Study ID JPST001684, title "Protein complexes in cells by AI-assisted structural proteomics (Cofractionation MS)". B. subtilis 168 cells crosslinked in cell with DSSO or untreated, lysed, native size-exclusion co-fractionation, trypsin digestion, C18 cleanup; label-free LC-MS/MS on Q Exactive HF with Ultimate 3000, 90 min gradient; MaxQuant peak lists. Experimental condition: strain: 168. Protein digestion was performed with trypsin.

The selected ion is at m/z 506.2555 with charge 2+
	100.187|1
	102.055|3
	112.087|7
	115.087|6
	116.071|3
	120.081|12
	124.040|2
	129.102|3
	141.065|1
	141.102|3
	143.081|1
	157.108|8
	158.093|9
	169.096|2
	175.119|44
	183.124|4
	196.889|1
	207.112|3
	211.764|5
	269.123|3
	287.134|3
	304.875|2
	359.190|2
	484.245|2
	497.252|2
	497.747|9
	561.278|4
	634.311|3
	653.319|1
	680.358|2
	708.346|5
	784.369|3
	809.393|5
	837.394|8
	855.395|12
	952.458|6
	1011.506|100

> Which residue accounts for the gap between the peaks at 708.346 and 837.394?
Gap of 129.048 observed, consistent with residue mass 129.043 for glutamate (E).

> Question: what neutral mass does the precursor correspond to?
From (m/z − 1.00728) × 2 we get 1010.496 Da.

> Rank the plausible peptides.
RAMTTFER
P(correct): 99%

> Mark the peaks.
102.055  Imm-E
112.087  Imm-R-NH3
120.081  Imm-F
157.108  y1-H2O
158.093  y1-NH3
175.119  y1
287.134  y2-NH3
359.190  b3
497.252  precursor-H2O^2+
497.747  precursor-NH3^2+
561.278  b5
653.319  y5
680.358  a6
708.346  b6
784.369  y6
809.393  a7
837.394  b7
855.395  y7
1011.506  precursor

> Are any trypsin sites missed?
1: after R1.

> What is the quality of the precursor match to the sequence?
The mass error is -0.3 ppm, as the calculated m/z is 506.2557.

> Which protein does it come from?
Fructose-1,6-bisphosphatase class 3 (fbp, Q45597), residues 478 to 485.

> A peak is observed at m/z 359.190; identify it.
m/z 359.190 is b3: the first 3 residues (RAM), charge 1+.